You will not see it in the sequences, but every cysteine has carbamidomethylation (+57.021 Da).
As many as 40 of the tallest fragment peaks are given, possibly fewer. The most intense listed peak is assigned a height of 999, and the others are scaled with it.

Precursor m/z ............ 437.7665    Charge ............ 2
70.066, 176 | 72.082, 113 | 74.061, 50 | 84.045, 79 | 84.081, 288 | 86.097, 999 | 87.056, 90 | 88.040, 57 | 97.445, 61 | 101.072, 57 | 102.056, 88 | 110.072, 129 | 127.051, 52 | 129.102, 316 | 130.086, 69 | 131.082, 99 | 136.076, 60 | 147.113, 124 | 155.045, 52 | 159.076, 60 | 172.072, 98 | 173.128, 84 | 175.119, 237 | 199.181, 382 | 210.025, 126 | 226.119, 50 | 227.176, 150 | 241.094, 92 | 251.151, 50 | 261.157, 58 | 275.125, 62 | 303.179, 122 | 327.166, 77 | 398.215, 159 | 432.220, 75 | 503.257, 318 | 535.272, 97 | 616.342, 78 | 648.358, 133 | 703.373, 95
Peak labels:
m/z 147.113: y1 +K
m/z 261.157: y2 +N
m/z 398.215: y3 +H
m/z 535.272: y4 +H
m/z 648.358: y5 +L
m/z 227.176: b2 +LL
m/z 129.102: y1-H2O
m/z 130.086: y1-NH3
m/z 199.181: a2
m/z 251.151: int LH
m/z 275.125: int HH
m/z 84.081: immonium K-NH3
m/z 86.097: immonium L/I
m/z 87.056: immonium N
m/z 110.072: immonium H
Peptide matches:
#1 LLLHHNK, probability 99%
Modifications: none; Molecular formula: C40H67N13O9; Theoretical neutral mass: 873.5185 Da; Bond coverage: 5 of 6; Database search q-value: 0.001; Protein match: Ras GTPase-activating protein 2 (Rasa2, P58069); Protein's organism: Mus musculus; Residues the ladder does not order: none
Probably mixed in: GNSLAEQR (2+, m/z 437.72): b2 172.072, y1 175.119, y2 303.179, y3 432.220, y4 503.257, y5 616.342, y6 703.373

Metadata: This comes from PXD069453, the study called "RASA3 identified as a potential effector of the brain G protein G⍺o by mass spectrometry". Species sampled: Mus musculus. Sample details: material: whole brain lysate immunoprecipitate; treatment: anti-Gαo IP, GTPγS; dose: 100 µM nucleotide; extract: gel plug in-gel tryptic digest. For digestion, trypsin was used. Instrument: Q Exactive Plus (fragmentation by HCD).